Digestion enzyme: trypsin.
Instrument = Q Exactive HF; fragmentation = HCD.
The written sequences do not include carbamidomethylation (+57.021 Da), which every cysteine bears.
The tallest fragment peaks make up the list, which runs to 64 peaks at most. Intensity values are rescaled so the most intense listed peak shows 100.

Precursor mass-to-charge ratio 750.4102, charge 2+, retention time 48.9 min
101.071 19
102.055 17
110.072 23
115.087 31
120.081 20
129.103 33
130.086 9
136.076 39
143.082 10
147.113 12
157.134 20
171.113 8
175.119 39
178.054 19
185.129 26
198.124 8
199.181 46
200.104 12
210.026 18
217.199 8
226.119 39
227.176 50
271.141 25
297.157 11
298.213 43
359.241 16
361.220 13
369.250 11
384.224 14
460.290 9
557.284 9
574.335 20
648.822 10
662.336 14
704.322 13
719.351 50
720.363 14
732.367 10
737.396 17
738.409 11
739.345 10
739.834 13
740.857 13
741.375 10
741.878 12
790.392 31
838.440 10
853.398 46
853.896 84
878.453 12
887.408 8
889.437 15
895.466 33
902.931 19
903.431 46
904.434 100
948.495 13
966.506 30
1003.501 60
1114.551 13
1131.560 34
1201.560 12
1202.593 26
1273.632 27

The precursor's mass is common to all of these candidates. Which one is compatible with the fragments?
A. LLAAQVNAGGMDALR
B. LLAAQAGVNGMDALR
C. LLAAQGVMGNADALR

A
b and y ions matched in the spectrum: 13 for A, 10 for B and 9 for C.

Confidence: confident, 99%
Explained peaks: 904.434 (y9) | 1003.501 (y10) | 227.176 (b2) | 719.351 (y7) | 199.181 (a2) | 298.213 (b3) | 175.119 (y1) | 1131.560 (y11) | 790.392 (y8) | 1273.632 (y13) | 1202.593 (y12) | 271.141 (int(AAQ)) | 101.071 (Q immonium) | 359.241 (y3) | 662.336 (y6) | 384.224 (int(LAAQ)) | 369.250 (b4) | 557.284 (y11-H2O(2+)) | 887.408 (y9-NH3)